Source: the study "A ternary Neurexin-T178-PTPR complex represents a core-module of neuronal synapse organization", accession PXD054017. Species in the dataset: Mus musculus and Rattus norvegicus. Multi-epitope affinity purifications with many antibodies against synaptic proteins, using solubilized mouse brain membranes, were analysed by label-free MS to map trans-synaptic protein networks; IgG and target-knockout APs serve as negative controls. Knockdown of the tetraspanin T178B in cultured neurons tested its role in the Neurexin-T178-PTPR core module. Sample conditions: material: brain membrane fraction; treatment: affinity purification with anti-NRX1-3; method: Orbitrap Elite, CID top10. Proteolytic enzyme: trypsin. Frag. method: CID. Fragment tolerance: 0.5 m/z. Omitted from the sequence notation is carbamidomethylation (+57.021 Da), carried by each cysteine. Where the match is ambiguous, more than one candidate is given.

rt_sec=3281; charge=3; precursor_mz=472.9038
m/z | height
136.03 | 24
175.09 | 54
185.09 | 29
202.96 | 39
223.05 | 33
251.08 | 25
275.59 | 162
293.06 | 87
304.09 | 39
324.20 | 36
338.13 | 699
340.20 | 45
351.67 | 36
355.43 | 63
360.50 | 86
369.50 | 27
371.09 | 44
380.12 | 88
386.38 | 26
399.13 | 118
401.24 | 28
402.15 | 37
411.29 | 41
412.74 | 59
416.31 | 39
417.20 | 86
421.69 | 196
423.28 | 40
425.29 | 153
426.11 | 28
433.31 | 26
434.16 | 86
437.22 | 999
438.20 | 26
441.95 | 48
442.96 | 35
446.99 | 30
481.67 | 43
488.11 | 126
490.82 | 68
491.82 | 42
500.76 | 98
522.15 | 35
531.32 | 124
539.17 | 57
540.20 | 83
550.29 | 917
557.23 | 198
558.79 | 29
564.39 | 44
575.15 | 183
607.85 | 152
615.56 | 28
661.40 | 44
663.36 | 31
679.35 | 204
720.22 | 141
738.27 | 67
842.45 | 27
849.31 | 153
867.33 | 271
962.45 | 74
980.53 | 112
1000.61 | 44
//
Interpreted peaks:
* 437.22 = y(3)
* 550.29 = y(4)
* 338.13 = y(2)
* 867.33 = b(8)
* 679.35 = y(5)
* 557.23 = y(9)++ or b(6)-H2O
* 421.69 = y(6)++
* 575.15 = b(6)
* 275.59 = y(4)++
* 425.29 = b(8)-H2O++
* 849.31 = b(8)-H2O
* 607.85 = y(10)++
* 720.22 = b(7)-H2O
* 488.11 = b(5)
* 531.32 = b(10)-H2O++
* 399.13 = b(4)-H2O
* 980.53 = b(9)
* 500.76 = y(8)++
* 417.20 = b(4)
* 434.16 = b(8)++
* 540.20 = b(10)++
* 962.45 = b(9)-H2O
* 490.82 = b(9)++
* 738.27 = b(7)
* 340.20 = y(5)++
* 661.40 = y(5)-H2O
* 1000.61 = y(8)
* 304.09 = b(3)
* 202.96 = b(2)
* 185.09 = b(2)-H2O
* 842.45 = y(6)
* 438.20 = y(3) iso1
* 136.03 = imm(Y)
First choice: SDTIASYELVYR (confidence 99%)
Calculated mass: 1415.6933 Da | Intensity explained: 81% | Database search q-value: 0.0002